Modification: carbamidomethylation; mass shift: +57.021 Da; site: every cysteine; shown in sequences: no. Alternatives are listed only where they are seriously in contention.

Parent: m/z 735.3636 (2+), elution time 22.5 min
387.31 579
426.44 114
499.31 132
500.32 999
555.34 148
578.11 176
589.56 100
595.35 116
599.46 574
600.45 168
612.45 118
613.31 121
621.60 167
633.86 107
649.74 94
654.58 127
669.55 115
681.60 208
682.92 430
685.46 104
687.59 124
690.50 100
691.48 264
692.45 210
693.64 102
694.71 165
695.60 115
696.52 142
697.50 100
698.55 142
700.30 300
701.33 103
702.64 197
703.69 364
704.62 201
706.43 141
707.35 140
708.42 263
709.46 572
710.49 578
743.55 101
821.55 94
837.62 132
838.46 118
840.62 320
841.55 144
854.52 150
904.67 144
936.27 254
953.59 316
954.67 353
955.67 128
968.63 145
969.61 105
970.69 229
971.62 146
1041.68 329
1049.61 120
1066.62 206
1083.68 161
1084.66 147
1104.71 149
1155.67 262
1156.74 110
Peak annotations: 387.31 y3 +SDR[+10.0083], 500.32 y4 +L, 599.46 y5 +V, 840.62 y7 +IQ, 954.67 y8 +N, 1041.68 y9 +S, 1155.67 y10 +N, 743.55 b7, 970.69 b9 +QV, 1083.68 b10 +L, 710.49 y6-NH3, 499.31 b5-NH3, 613.31 b6-NH3, 854.52 b8-NH3, 953.59 b9-NH3, 1066.62 b10-NH3, 600.45 y5 isotope, 841.55 y7 isotope, 955.67 y8 isotope, 971.62 b9 isotope, 1156.74 y10 isotope
Candidates:
1. ANENSNIQVLSDR[+10.0083] (99%)
Modified residues: a heavy SILAC label on R13; Chemical formula: C52[13C]6H98N16[15N]4O24; Matched intensity: 46%; Bonds covered: 8 of 12; Protein match: Pre-mRNA 3'-end-processing factor FIP1 (Fip1l1, Q9D824); Residues: 308-320; Species: Mus musculus; Observed mass: 1468.713 Da; Order taken from the database: A1-E3, S11-R13

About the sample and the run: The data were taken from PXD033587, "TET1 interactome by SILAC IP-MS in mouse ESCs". The sample material stems from Mus musculus. Conditions of this sample: material: embryonic stem cells; silac mix: empty vector IP (light) vs Tet1 FLAG IP (heavy). Proteolysis was carried out with trypsin. MS instrument: LTQ Orbitrap Velos | fragmentation: CID. Low-resolution MS/MS; allow 0.5 m/z on fragment masses.